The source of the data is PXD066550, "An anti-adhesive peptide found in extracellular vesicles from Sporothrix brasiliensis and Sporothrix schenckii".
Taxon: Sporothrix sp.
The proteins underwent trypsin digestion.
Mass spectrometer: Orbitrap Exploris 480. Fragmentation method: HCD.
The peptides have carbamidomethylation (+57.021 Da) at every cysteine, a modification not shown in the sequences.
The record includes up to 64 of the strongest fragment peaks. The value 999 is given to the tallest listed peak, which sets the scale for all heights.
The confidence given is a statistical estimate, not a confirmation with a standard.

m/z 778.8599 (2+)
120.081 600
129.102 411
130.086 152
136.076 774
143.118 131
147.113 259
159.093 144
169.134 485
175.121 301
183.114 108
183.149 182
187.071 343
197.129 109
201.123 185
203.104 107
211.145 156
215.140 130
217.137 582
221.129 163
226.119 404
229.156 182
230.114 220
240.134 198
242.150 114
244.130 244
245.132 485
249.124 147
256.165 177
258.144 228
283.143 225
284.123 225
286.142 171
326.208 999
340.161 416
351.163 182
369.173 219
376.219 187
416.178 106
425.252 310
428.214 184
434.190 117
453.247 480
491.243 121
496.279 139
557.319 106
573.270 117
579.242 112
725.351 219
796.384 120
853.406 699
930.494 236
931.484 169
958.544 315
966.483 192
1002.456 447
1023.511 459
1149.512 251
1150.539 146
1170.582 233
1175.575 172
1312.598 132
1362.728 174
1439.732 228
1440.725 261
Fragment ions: 120.081: Imm-F; 129.102: y1-H2O; 130.086: y1-NH3; 136.076: Imm-Y; 147.113: y1; 217.137: a2; 229.156: y2-NH3; 245.132: b2; 496.279: y4; 1002.456: y9; 1149.512: y10; 1312.598: y11
Best candidate: LMYFGGNYDSYVK
Assignment confidence: high, 90%
Formula: C73H101N15O21S | Calculated mass: 1555.7017 Da | Explained intensity: 27% | Bond coverage: 5 of 12 | From protein: ABC transporter ATP-binding protein arb1 (ARB1, A0ABP0DC51) | Order not fixed by the main ion series: L1-M2, G5-D9, S10-V12
Probable second peptide in the scan: EGVTFGIGASFDTQK/2 at m/z 778.88, with 187.071: b2; 286.142: b3; 376.219: y3; 491.243: y4; 725.351: y6; 796.384: y7; 853.406: y8; 1023.511: y10; 1170.582: y11